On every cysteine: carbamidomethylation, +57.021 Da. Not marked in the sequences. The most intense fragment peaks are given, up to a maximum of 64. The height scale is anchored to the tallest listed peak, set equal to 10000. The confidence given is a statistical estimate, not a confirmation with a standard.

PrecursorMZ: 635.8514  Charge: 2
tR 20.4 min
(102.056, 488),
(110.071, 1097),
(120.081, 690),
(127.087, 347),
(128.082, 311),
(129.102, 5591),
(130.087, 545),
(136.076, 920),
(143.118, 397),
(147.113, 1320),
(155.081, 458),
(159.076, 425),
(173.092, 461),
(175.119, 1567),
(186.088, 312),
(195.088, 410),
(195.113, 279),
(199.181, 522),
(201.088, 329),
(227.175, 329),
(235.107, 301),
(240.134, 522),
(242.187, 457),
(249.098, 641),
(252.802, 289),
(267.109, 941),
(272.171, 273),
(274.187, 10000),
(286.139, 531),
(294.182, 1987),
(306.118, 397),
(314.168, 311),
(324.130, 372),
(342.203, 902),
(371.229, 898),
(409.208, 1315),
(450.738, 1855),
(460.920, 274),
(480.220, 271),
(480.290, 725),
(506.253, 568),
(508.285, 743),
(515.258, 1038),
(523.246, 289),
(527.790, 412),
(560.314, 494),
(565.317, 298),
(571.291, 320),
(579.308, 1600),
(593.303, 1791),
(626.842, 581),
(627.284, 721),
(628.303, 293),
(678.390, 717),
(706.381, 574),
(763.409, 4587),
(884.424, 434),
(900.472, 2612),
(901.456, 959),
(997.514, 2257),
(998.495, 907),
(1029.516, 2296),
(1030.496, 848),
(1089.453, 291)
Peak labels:
102.06 Imm-E
110.07 Imm-H
120.08 Imm-F
175.12 y1
195.09 int HG
242.19 b2
249.10 int EH-H2O
267.11 int EH
274.19 y2
306.12 int EHG-H2O
324.13 int EHG
371.23 b3
450.74 y8^2+
480.29 a4
506.25 y9-H2O^2+
508.29 b4
515.26 y9^2+
565.32 b5
579.31 y10^2+
593.30 y5
626.84 parent-H2O^2+
678.39 b6
706.38 y6
763.41 y7
900.47 y8
997.51 b9
1029.52 y9
Putative peptide: LKEHGIGFDVR
Probability: 99%
PTMs: none
Precursor error: +4.1 ppm
Share of listed intensity explained: 61%
Cleavages seen: 8 of 10
From protein: PTS system mannose-specific EIIAB component (ANACAC_03618, B0MJ13)
Position in protein: 296-306
Neutral mass: 1269.688 Da
Residues the ladder does not order: G7-D9

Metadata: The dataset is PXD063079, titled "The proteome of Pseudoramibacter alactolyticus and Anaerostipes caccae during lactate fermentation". Species in the dataset: Anaerostipes caccae and Pseudoramibacter alactolyticus. The sample: material: cells; time: mid-exponential phase. Cleavage enzyme: trypsin. For these measurements the instrument was Q Exactive and fragmentation was done by HCD.